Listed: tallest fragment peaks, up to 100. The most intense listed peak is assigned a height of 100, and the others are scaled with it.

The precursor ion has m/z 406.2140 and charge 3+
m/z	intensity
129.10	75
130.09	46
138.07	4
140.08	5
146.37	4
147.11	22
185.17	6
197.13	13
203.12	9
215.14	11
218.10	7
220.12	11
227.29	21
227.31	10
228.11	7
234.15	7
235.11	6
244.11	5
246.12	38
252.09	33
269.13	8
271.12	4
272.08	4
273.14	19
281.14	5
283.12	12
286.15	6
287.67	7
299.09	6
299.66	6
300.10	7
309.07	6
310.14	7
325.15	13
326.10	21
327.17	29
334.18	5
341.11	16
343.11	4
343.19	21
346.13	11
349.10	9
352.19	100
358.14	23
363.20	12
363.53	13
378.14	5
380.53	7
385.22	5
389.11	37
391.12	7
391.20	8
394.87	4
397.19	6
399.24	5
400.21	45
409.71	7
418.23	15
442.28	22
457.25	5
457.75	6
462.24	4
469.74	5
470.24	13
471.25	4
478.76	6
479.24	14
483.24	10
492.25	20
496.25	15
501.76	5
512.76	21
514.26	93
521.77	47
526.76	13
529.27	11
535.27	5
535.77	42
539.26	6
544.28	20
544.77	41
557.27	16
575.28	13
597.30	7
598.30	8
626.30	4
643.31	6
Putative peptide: ELRDERPSSK
Estimated confidence: near certain, 98%
Chemical formula: C49H85N17O19 | Mass error: -0.5 ppm | Intensity explained: 47% | Bond coverage: 7 of 9 | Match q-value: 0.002 | Observed mass: 1215.620 Da
Explained peaks: 352.19: y6++, 514.26: b4, 129.10: y1-H2O, 130.09: y1-NH3, 400.21: b6++, 535.77: b9++, 147.11: y1, 343.19: y6-H2O++, 492.25: b8++, 418.23: y4, 496.25: b4-H2O, 479.24: y8-NH3++, 470.24: internal ERPS, 363.53: y9+++ isotope, 526.76: b9-H2O++, 363.20: y9+++, 215.14: a2, 483.24: b8-H2O++, 391.20: b6-H2O++, 234.15: y2, 287.67: y5++, 409.71: y7++, 643.31: b5, 478.76: y8-H2O++, 399.24: b3, 385.22: internal LRD

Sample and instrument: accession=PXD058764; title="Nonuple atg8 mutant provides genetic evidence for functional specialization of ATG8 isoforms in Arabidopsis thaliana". Sampled organism(s): Arabidopsis thaliana. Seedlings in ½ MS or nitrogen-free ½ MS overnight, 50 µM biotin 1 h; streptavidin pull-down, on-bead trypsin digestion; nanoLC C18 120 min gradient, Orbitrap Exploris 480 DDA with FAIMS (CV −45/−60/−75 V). Recorded for this sample: strain: Col-0; material: seedlings, 7-day-old; extract: streptavidin pull-down of biotinylated proteins, on-bead trypsin digest. Protease used: trypsin. Setup: Orbitrap Exploris 480, HCD.